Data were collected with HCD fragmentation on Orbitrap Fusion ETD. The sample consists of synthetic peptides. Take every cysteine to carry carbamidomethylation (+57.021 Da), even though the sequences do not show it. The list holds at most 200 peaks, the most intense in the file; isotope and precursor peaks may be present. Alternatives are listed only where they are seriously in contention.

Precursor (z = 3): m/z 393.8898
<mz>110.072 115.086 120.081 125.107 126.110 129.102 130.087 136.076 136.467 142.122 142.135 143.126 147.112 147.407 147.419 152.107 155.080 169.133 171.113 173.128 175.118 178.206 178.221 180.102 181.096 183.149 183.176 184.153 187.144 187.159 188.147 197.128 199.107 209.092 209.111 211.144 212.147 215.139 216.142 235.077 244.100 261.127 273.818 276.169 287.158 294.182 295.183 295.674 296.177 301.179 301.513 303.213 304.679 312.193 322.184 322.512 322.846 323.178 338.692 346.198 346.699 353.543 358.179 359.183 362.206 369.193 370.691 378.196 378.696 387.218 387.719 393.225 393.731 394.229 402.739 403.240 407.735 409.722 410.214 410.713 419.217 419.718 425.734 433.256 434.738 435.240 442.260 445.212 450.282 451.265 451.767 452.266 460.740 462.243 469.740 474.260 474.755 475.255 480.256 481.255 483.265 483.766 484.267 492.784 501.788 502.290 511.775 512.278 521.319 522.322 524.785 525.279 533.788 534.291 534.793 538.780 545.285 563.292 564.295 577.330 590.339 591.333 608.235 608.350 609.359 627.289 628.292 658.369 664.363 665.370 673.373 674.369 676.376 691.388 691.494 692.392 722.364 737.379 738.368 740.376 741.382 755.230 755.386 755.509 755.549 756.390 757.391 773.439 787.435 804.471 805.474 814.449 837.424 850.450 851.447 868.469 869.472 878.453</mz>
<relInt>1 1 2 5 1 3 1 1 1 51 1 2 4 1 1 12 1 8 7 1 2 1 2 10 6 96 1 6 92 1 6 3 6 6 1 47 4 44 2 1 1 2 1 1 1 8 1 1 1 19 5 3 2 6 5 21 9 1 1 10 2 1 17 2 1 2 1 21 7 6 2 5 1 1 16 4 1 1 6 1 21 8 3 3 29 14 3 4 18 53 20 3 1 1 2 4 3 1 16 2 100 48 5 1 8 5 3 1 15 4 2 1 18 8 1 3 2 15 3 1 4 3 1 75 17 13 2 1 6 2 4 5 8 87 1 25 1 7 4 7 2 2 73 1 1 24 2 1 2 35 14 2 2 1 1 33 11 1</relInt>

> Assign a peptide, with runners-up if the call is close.
ITPLM(ox)SAFRK, probability 99%

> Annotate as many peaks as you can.
120.081 imm. F; 129.102 y1-H2O; 130.087 y1-NH3; 147.112 y1; 171.113 internal TP-CO; 181.096 internal TP-H2O; 183.149 internal PL-CO; 184.153 internal PL-CO 13C; 187.144 a2; 188.147 a2 13C; 197.128 b2-H2O; 199.107 internal TP; 211.144 internal PL; 212.147 internal PL 13C; 215.139 b2; 216.142 b2 13C; 235.077 internal M(ox)S; 261.127 internal LM(ox); 294.182 b3-H2O; 295.183 b3-H2O 13C; 295.674 y5-H2O++; 303.213 y2; 304.679 y5++; 312.193 b3; 322.512 y8+++; 322.846 y8+++ 13C; 323.178 y8+++ 13C2; 346.198 y6-CH4SO++; 346.699 y6-CH4SO++ 13C; 358.179 internal PLM(ox); 359.183 internal PLM(ox) 13C; 369.193 y6-H2O++; 378.196 y6++; 378.696 y6++ 13C; 402.739 y7-CH4SO++; 403.240 y7-CH4SO++ 13C; 425.734 y7-H2O++; 433.256 y3-NH3; 434.738 y7++; 435.240 y7++ 13C; 445.212 internal PLM(ox)S; 450.282 y3; 451.265 y8-CH4SO++; 451.767 y8-CH4SO++ 13C; 452.266 y8-CH4SO++ 13C2; 462.243 internal SAFR; 474.260 y8-H2O++; 474.755 y8-NH3++; 475.255 y8-NH3++ 13C; 483.265 y8++; 483.766 y8++ 13C; 484.267 y8++ 13C2; 501.788 y9-CH4SO++; 502.290 y9-CH4SO++ 13C; 521.319 y4; 522.322 y4 13C; 524.785 y9-H2O++; 525.279 y9-NH3++; 533.788 y9++; 534.291 y9++ 13C; 534.793 y9++ 13C2; 590.339 y5-H2O; 608.350 y5; 609.359 y5 13C; 691.388 y6-CH4SO; 692.392 y6-CH4SO 13C; 737.379 y6-H2O; 755.386 y6; 756.390 y6 13C; 757.391 y6 13C2; 804.471 y7-CH4SO; 805.474 y7-CH4SO 13C; 850.450 y7-H2O; 851.447 y7-NH3; 868.469 y7; 869.472 y7 13C